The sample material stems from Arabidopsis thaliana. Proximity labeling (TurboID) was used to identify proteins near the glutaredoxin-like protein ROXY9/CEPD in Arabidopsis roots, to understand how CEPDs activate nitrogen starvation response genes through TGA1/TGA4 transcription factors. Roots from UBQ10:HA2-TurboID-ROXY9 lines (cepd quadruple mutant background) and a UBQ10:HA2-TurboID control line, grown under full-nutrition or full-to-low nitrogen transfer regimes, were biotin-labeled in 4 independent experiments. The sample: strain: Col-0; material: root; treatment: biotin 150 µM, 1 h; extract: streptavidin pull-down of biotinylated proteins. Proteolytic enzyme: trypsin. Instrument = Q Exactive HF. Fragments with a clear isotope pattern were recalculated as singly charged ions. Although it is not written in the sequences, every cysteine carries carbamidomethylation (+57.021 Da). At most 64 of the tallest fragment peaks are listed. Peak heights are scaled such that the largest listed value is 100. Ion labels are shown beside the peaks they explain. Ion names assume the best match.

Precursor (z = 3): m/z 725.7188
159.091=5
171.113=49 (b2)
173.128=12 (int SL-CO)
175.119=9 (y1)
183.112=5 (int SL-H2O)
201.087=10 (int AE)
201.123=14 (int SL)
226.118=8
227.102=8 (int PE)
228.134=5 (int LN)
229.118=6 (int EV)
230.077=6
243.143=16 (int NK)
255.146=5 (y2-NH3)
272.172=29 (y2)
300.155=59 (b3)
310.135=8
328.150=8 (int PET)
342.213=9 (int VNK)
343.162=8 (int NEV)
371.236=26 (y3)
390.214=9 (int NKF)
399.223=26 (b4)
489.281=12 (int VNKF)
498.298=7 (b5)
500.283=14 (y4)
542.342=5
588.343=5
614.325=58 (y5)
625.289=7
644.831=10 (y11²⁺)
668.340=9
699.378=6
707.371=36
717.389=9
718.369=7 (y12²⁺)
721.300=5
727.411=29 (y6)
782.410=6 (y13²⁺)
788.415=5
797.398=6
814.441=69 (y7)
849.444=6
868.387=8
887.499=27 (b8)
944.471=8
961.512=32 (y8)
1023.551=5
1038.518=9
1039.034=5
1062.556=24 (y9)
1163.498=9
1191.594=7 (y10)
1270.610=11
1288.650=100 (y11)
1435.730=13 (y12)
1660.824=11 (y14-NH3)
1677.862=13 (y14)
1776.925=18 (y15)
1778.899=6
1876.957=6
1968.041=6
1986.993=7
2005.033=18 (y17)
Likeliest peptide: VAEVVNKFPETFSLNEVPR [99%]
PTMs: none; Matched intensity: 79%; Bonds covered: 17 of 18; Measured neutral mass: 2174.135 Da